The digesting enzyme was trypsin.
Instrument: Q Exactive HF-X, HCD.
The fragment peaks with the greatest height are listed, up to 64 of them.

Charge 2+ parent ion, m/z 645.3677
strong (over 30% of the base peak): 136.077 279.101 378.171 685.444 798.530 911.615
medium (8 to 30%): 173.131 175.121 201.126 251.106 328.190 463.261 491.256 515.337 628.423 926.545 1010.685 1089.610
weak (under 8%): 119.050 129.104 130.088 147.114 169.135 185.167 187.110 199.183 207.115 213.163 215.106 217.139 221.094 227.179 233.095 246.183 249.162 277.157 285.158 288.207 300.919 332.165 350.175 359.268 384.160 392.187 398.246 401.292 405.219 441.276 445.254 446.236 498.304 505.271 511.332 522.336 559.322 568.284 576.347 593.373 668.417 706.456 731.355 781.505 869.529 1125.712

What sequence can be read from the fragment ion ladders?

Given a precursor m/z of 645.3677 and a charge of 2+, the neutral mass equals 1288.721 Da.

y ladder, read from the C-terminal end, beginning with water plus a proton (19.018):
y1 147.114: +128.096 = K
y2 246.183: +99.069 = V
y3 359.268: +113.085 = L/I
y4 522.336: +163.068 = Y
y5 593.373: +71.037 = A
y6 706.456: +113.083 = L/I
y7 869.529: +163.073 = Y
y8 926.545: +57.016 = G
y9 1089.610: +163.065 = Y
Taking the last y ion from MH+ leaves 200.12 = a gap that may be L/I + S, or T + V (this step gives no order)

Together the steps give [gap 200.12]YGYLAYLVK, with each open stretch written as its mass. L stands for leucine or isoleucine, which have the same mass.

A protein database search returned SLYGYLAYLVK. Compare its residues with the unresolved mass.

200.12: SL, 200.116 by calculation
Peptide mass: 1288.707 Da (calculated).

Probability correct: 0.99
Ion assignments:
147.114	y1
246.183	y2
359.268	y3
522.336	y4
593.373	y5
706.456	y6
869.529	y7
926.545	y8
1089.610	y9
201.126	b2
129.104	y1-H2O
130.088	y1-NH3
576.347	y5-NH3
173.131	a2
136.077	imm(Y)
Apparently also in the isolation window: YDVLIGINLLR [z=2] - y1 175.121, b2 279.101, y2 288.207, b3 378.171, y3 401.292, b4 491.256, y4 515.337, y5 628.423, y6 685.444, y7 798.530, y8 911.615, y9 1010.685, y10 1125.712